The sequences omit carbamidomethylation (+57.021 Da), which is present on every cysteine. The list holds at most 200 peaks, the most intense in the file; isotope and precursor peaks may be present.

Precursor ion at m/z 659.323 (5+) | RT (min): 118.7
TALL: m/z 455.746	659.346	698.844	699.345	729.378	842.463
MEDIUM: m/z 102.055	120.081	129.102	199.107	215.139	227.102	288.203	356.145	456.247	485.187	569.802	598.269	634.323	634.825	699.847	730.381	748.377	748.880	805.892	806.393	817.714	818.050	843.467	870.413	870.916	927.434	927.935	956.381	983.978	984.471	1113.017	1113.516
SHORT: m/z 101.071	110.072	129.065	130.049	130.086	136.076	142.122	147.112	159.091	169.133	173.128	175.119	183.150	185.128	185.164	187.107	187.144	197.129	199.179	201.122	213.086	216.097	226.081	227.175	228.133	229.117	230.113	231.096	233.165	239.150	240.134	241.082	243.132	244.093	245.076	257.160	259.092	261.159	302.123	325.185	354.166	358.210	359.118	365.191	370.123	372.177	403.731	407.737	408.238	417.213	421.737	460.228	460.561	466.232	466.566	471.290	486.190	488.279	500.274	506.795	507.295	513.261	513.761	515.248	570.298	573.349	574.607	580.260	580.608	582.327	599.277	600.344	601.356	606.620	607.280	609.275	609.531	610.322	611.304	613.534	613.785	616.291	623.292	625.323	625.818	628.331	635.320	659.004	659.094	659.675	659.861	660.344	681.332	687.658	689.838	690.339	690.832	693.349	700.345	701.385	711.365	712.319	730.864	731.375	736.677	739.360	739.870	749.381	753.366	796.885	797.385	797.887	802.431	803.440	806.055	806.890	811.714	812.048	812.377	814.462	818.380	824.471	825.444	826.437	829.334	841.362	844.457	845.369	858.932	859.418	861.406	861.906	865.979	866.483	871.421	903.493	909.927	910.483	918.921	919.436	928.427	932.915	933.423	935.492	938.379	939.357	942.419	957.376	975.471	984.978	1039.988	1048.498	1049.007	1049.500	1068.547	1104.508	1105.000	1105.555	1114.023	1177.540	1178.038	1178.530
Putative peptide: LTQKEEIPEEELNEDVEEIDHAERELR (prob. 99%)
Mods: none
Chemical formula: C138H222N38O55
Matched intensity: 73%
Backbone bonds with an ion: 20 of 26
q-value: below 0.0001
Protein: Plasma membrane calcium-transporting ATPase 2 (Atp2b2, Q9R0K7)
Species: Mus musculus
Precursor neutral mass: 3291.579 Da
Order taken from the database: L1-T2, Q3-K4, H21-E23, R24-E25
Marked peaks: 175.119: y1, 288.203: y2, 573.349: y4, 910.483: y7, 455.746: y7^2, 513.261: y8^2, 569.802: y9^2, 634.323: y10^2, 698.844: y11^2, 466.232: y11^3, 748.377: y12^2, 805.892: y13^2, 870.413: y14^2, 580.608: y14^3, 927.434: y15^2, 983.978: y16^2, 1048.498: y17^2, 1113.017: y18^2, 1177.540: y19^2, 817.714: y20^3, 215.139: b2, 471.290: b4, 729.378: b6, 365.191: b6^2, 842.463: b7, 421.737: b7^2, 1068.547: b9, 625.323: y10-18^2, 689.838: y11-18^2, 739.870: y12-17^2, 796.885: y13-18^2, 797.385: y13-17^2, 861.406: y14-18^2, 918.921: y15-17^2, 975.471: y16-17^2, 1039.988: y17-17^2, 1104.508: y18-17^2, 197.129: b2-18, 325.185: b3-18, 582.327: b5-18, 711.365: b6-18, 187.144: a2, 701.385: a6, 814.462: a7, 199.107: internal PE-28, 201.122: internal VE-28, 216.097: internal NE-28, 226.081: internal NE-18, 227.102: internal PE, 228.133: internal LN, 229.117: internal VE, 230.113: internal TQ, 231.096: internal EE-28, 241.082: internal EE-18, 243.132: internal EI, 244.093: internal NE, 245.076: internal ED, 257.160: internal QK, 259.092: internal EE, 354.166: internal EEI-18, 356.145: internal PEE, 358.210: internal TQK, 359.118: internal NED, 372.177: internal EEI, 485.187: internal PEEE, 500.274: internal KEEI, 515.248: internal QKEE, 598.269: internal PEEEL, 712.319: internal PEEELN, 101.071: imm(Q), 102.055: imm(E), 110.072: imm(H), 456.247: y7^2 M+1, 466.566: y11^3 M+1, 486.190: internal PEEE M+1, 513.761: y8^2 M+1, 570.298: y9^2 M+1, 599.277: internal PEEEL M+1, 634.825: y10^2 M+1, 690.339: y11-18^2 M+1, 699.345: y11^2 M+1, 699.847: y11^2 M+2, 700.345: y11^2 M+3, 730.381: b6 M+1, 748.880: y12^2 M+1, 749.381: y12^2 M+2, 797.887: y13-17^2 M+1, 806.393: y13^2 M+1, 806.890: y13^2 M+2, 818.050: y20^3 M+1, 818.380: y20^3 M+2, 843.467: b7 M+1, 861.906: y14-18^2 M+1, 870.916: y14^2 M+1, 871.421: y14^2 M+2, 927.935: y15^2 M+1, 984.471: y16^2 M+1, 984.978: y16^2 M+2, 1049.007: y17^2 M+1, 1049.500: y17^2 M+2, 1113.516: y18^2 M+1, 1114.023: y18^2 M+2, 1178.038: y19^2 M+1, 1178.530: y19^2 M+2

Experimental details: The analysed material came from Mus musculus. Protease: trypsin.